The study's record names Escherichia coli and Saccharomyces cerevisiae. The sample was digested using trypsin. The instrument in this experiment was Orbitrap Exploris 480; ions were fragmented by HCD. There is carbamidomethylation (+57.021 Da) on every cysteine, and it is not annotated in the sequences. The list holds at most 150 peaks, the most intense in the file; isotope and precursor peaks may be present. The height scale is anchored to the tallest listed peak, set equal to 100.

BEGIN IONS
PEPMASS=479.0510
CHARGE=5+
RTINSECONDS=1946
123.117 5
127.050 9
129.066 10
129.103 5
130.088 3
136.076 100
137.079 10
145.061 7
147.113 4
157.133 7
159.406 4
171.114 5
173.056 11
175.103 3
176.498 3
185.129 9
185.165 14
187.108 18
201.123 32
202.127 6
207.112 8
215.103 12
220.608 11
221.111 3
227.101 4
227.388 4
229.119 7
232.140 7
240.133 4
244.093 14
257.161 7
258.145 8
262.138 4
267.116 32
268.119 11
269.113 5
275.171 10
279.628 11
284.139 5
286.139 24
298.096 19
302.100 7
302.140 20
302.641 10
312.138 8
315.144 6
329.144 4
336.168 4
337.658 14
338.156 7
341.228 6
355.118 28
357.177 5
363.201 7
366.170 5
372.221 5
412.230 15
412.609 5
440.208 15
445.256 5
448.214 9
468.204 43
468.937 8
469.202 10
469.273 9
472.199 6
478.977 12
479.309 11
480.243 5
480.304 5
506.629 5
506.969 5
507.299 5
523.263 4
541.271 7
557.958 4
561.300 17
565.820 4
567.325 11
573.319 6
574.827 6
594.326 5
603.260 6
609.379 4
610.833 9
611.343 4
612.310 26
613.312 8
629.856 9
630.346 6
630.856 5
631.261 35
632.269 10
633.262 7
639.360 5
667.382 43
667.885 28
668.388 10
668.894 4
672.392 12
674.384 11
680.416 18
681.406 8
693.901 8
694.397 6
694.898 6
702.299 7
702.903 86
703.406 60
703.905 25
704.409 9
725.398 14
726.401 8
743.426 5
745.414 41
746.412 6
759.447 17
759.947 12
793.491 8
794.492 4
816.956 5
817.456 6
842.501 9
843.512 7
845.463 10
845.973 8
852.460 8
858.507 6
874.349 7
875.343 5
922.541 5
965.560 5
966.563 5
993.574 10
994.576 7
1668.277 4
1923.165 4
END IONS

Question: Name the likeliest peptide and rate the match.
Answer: CHGLYAGDIALRPEILAEHQK
Confidence: 0.99

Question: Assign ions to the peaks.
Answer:
ion	m/z
y(1)	147.113
y(2)	275.171
y(3)	412.230
y(4)	541.271
y(5)	612.310
y(6)	725.398
y(6)²⁺	363.201
y(10)²⁺	610.833
y(11)²⁺	667.382
y(11)³⁺	445.256
y(12)²⁺	702.903
y(12)³⁺	468.937
y(13)²⁺	759.447
y(13)³⁺	506.629
y(14)²⁺	816.956
y(15)²⁺	845.463
b(2)	298.096
b(3)	355.118
b(4)	468.204
b(5)	631.261
b(6)	702.299
b(8)	874.349
y(1)-H2O	129.103
y(1)-NH3	130.088
y(2)-H2O	257.161
y(2)-NH3	258.145
y(4)-H2O	523.263
y(4)-H2O²⁺	262.138
y(12)-H2O²⁺	693.901
a(4)	440.208
internal AG	129.066
internal GD-CO	145.061
internal IA-CO	157.133
internal GL	171.114
internal GD	173.056
internal IA	185.129
internal DI-CO	201.123
internal PE	227.101
internal DI	229.119
internal AGD	244.093
internal GDI	286.139
internal ALR	341.228
internal AGDI	357.177
immonium Y	136.076
immonium Y 13C	137.079
internal DI-CO 13C	202.127
y(12)³⁺ 13C	469.273
y(13)³⁺ 13C	506.969
y(13)³⁺ 13C2	507.299
y(5) 13C	613.312
b(5) 13C	632.269
y(11)²⁺ 13C	667.885
y(11)²⁺ 13C2	668.388
y(11)²⁺ 13C3	668.894
y(12)-H2O²⁺ 13C	694.397
y(12)-H2O²⁺ 13C2	694.898
y(12)²⁺ 13C	703.406
y(12)²⁺ 13C2	703.905
y(12)²⁺ 13C3	704.409
y(6) 13C	726.401
y(13)²⁺ 13C	759.947
y(14)²⁺ 13C	817.456